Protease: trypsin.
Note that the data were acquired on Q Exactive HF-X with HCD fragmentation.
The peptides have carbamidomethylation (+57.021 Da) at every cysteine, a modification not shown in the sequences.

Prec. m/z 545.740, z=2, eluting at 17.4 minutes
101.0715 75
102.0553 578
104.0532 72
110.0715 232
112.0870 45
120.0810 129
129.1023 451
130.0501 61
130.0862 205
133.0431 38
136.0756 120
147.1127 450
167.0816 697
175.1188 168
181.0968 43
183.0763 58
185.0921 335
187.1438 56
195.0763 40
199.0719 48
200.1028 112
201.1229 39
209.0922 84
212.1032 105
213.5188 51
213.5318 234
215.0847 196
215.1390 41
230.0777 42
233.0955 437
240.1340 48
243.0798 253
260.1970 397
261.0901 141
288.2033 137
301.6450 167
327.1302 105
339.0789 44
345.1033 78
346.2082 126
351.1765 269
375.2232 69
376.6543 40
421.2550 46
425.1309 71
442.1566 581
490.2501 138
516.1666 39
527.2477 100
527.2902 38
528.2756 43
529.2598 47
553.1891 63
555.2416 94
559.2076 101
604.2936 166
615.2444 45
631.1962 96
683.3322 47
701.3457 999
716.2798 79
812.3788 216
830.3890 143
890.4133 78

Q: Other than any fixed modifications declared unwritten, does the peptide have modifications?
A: No.

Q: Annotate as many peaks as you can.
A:
  102.06 a1
  104.05 immonium M
  129.10 y1-H2O
  130.09 y1-NH3
  147.11 y1
  212.10 int PN
  230.08 int ND
  233.10 a2
  243.08 b2-H2O
  260.20 y2
  261.09 b2
  327.13 int PND
  345.10 int NDD
  351.18 y6++
  375.22 y3
  442.16 int PNDD
  490.25 y4
  555.24 int PNDDI
  604.29 y5
  683.33 y6-H2O
  701.35 y6
  812.38 y7-H2O
  830.39 y7

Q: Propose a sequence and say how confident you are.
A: EMEPNDDIK [firm]

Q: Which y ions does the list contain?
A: y1, y2, y3, y4, y5, y6 and y7.